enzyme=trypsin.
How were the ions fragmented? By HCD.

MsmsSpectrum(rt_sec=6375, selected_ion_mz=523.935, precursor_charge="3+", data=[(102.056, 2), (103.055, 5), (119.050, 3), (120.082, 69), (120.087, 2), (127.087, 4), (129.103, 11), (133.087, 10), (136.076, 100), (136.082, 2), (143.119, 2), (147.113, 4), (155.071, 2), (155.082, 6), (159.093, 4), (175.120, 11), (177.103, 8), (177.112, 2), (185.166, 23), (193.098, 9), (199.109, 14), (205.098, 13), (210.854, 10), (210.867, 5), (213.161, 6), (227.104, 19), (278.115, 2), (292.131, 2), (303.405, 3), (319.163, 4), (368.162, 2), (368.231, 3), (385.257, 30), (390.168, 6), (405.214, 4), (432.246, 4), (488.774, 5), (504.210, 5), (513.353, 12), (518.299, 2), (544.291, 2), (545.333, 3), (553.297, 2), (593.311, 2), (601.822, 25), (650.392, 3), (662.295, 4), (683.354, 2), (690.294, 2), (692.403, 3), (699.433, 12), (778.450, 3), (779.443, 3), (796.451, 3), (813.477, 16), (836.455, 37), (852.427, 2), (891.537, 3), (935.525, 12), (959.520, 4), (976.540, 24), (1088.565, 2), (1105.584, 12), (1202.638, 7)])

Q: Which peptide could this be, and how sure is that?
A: FGYPEYNWKPLR
Confidence: 0.99

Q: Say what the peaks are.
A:
* 136.08 = Y immonium
* 120.08 = F immonium
* 385.26 = y3
* 601.82 = y9^2
* 976.54 = y7
* 227.10 = PE internal
* 813.48 = y6
* 199.11 = PE-CO internal
* 205.10 = b2
* 513.35 = y4
* 1105.58 = y8
* 699.43 = y5
* 175.12 = y1
* 177.10 = a2
* 1202.64 = y9
* 390.17 = YPE internal
* 504.21 = PEYN internal
* 488.77 = y7^2
* 959.52 = y7-NH3
* 159.09 = W immonium
* 368.23 = y3-NH3
* 796.45 = y6-NH3
* 544.29 = y8-H2O^2
* 690.29 = PEYNW internal
* 553.30 = y8^2
* 1088.57 = y8-NH3
* 278.12 = YN internal
* 368.16 = b3
* 593.31 = y9-NH3^2
* 683.35 = y10^2
* 102.06 = E immonium
Further peaks fit a co-eluting peptide: IVGSFLIGDK/2 at m/z 524.81, with y1 147.11, b2 213.16, y3 319.16, y4 432.25, y5 545.33, y6 692.40, y8 836.46, y9 935.53